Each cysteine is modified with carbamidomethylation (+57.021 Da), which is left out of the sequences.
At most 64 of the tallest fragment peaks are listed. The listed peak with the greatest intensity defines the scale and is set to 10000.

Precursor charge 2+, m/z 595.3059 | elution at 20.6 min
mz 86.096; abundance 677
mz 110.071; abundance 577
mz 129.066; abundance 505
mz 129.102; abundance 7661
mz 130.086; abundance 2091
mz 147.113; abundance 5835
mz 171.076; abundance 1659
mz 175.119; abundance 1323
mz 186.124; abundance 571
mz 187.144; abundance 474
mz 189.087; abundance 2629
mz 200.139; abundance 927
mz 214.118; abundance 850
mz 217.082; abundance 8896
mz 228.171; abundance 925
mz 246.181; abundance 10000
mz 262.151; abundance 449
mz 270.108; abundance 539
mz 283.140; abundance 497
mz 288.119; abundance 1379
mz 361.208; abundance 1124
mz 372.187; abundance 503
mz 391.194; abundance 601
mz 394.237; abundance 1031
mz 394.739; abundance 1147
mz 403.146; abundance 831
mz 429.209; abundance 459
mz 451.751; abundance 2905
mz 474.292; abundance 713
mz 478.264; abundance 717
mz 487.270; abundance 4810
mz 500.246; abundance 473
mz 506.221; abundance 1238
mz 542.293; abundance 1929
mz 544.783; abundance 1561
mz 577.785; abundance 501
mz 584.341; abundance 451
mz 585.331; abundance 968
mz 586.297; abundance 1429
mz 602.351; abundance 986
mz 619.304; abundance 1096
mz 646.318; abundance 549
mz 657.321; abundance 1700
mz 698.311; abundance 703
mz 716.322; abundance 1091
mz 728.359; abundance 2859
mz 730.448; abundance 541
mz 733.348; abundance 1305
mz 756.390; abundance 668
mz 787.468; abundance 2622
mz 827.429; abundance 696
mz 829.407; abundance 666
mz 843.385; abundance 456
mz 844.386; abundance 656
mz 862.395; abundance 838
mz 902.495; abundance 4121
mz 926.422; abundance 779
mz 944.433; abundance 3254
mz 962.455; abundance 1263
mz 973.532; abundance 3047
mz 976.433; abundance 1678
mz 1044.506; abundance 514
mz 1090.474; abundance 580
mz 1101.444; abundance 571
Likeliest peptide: TDAN(deam)GKQIDVK
Estimated confidence: secure, 99%
Monoisotopic mass: 1188.5986 Da; Precursor error: -1.2 ppm; Matched intensity: 72%; Bonds covered: 10 of 10; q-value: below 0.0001; Neutral mass: 1188.597 Da
Annotated peaks:
mz 86.096; abundance 677; id Imm-L/I
mz 110.071; abundance 577; id unassigned
mz 129.066; abundance 505; id unassigned
mz 129.102; abundance 7661; id y1-H2O
mz 130.086; abundance 2091; id y1-NH3
mz 147.113; abundance 5835; id y1
mz 171.076; abundance 1659; id unassigned
mz 175.119; abundance 1323; id unassigned
mz 186.124; abundance 571; id internal GK
mz 187.144; abundance 474; id unassigned
mz 189.087; abundance 2629; id a2
mz 200.139; abundance 927; id unassigned
mz 214.118; abundance 850; id unassigned
mz 217.082; abundance 8896; id b2
mz 228.171; abundance 925; id y2-H2O
mz 246.181; abundance 10000; id y2
mz 262.151; abundance 449; id unassigned
mz 270.108; abundance 539; id b3-H2O
mz 283.140; abundance 497; id unassigned
mz 288.119; abundance 1379; id b3
mz 361.208; abundance 1124; id y3
mz 372.187; abundance 503; id internal AN(deam)GK
mz 391.194; abundance 601; id unassigned
mz 394.237; abundance 1031; id y7^2+
mz 394.739; abundance 1147; id unassigned
mz 403.146; abundance 831; id b4
mz 429.209; abundance 459; id internal N(deam)GKQ
mz 451.751; abundance 2905; id y8^2+
mz 474.292; abundance 713; id y4
mz 478.264; abundance 717; id y9-H2O^2+
mz 487.270; abundance 4810; id y9^2+
mz 500.246; abundance 473; id unassigned
mz 506.221; abundance 1238; id unassigned
mz 542.293; abundance 1929; id unassigned
mz 544.783; abundance 1561; id y10^2+
mz 577.785; abundance 501; id unassigned
mz 584.341; abundance 451; id y5-H2O
mz 585.331; abundance 968; id unassigned
mz 586.297; abundance 1429; id precursor-H2O^2+
mz 602.351; abundance 986; id y5
mz 619.304; abundance 1096; id unassigned
mz 646.318; abundance 549; id unassigned
mz 657.321; abundance 1700; id unassigned
mz 698.311; abundance 703; id b7-H2O
mz 716.322; abundance 1091; id b7
mz 728.359; abundance 2859; id unassigned
mz 730.448; abundance 541; id y6
mz 733.348; abundance 1305; id unassigned
mz 756.390; abundance 668; id unassigned
mz 787.468; abundance 2622; id y7
mz 827.429; abundance 696; id unassigned
mz 829.407; abundance 666; id b8
mz 843.385; abundance 456; id unassigned
mz 844.386; abundance 656; id unassigned
mz 862.395; abundance 838; id unassigned
mz 902.495; abundance 4121; id y8
mz 926.422; abundance 779; id b9-H2O
mz 944.433; abundance 3254; id b9
mz 962.455; abundance 1263; id unassigned
mz 973.532; abundance 3047; id y9
mz 976.433; abundance 1678; id unassigned
mz 1044.506; abundance 514; id unassigned
mz 1090.474; abundance 580; id unassigned
mz 1101.444; abundance 571; id unassigned

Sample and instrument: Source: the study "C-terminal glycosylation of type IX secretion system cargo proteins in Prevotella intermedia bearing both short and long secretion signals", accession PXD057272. Source species: Prevotella intermedia ATCC 25611 = DSM 20706. Sample conditions: strain: ATCC 25611; medium: brain-heart infusion and tryptic soy broth with hemin, vitamin K and cysteine; time: 24 h growth. Digestion: trypsin. Mass spectrometer: Orbitrap Fusion Lumos.